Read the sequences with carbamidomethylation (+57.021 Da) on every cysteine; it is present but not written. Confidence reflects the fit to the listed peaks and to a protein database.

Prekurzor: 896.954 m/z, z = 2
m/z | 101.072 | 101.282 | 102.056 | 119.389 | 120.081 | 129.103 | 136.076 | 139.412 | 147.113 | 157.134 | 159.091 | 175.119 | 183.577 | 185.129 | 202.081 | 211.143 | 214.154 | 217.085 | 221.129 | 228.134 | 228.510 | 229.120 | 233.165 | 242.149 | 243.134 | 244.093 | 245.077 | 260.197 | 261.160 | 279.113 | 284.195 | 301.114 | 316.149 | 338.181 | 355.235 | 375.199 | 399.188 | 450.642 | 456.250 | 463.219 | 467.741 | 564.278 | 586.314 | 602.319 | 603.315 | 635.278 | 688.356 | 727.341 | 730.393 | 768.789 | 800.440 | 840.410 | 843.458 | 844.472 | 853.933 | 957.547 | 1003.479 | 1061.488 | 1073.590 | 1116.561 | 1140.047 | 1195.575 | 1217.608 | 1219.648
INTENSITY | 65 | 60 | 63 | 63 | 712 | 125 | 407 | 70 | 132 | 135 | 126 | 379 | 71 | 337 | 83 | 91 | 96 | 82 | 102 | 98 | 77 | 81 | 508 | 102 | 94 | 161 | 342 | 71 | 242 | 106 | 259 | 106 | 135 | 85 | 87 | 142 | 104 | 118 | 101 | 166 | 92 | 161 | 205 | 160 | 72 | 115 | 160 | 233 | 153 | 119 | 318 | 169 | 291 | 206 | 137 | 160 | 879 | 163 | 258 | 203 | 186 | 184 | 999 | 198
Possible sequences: {"FISDITIYLYPEYR": "90%"}
Matched intensity: 44%
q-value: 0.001
Protein: GH18077p (Dmel\CG6614, Q9VKG0)
Protein positions: 224-237
Ion assignments:
  102.056 imm. E
  120.081 imm. F
  136.076 imm. Y
  175.119 y(1)
  229.120 int(DI)
  233.165 a(2)
  261.160 b(2)
  316.149 int(ISD)
  338.181 y(2)
  463.219 b(4)
  564.278 y(4)
  727.341 y(5)
  840.410 y(6)
  1003.479 y(7)
  1116.561 y(8)
  1217.608 y(9)

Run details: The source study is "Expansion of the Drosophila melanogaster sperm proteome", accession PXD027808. The biological material was derived from Drosophila melanogaster. Conditions of this sample: strain: w1118; material: sperm from seminal vesicles; time: 7 days old; medium: cornmeal medium. Proteins were subjected to digestion with trypsin. Instrument used: Q Exactive.